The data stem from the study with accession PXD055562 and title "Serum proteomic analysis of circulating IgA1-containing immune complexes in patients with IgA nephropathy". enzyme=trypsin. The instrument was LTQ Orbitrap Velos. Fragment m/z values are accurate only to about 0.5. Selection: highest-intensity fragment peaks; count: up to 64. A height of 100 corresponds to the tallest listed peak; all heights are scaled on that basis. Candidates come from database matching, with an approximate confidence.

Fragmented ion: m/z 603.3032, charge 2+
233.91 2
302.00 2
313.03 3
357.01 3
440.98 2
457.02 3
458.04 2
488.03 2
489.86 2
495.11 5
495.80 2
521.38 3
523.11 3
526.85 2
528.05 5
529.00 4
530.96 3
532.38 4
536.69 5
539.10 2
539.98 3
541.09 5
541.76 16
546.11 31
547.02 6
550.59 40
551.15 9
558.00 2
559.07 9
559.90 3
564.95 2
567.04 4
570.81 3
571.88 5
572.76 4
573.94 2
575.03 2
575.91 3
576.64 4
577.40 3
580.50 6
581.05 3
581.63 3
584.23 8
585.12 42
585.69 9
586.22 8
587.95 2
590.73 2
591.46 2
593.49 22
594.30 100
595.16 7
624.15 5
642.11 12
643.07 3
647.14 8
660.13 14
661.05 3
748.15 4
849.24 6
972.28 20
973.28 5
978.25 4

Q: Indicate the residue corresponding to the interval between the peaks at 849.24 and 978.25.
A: Observed 129.01, residue mass 129.04, matched to glutamate (E).

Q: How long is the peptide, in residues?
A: Residue count: 12.

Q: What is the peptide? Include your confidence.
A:
1. AGVETTTPSKQS: 0.99

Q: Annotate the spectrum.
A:
594.30	parent-H2O^2+
550.59	b11^2+
546.11	y5
972.28	b10
541.76	b11-H2O^2+
660.13	b7
642.11	b7-H2O
559.07	b6
647.14	y6
849.24	y8
547.02	y5 iso1
973.28	b10 iso1
541.09	b6-H2O
748.15	y7
978.25	y9
559.90	b6 iso1
643.07	b7-H2O iso1
661.05	b7 iso1
357.01	b4
233.91	y2

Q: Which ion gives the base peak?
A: m/z 594.30 is assigned as parent-H2O^2+, that is, the whole peptide after loss of water.

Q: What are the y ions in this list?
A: y2, y5, y6, y7, y8 and y9.

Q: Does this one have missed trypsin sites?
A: Yes; the enzyme missed 1, after K10.

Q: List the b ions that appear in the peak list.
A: b4, b6, b7, b10 and b11.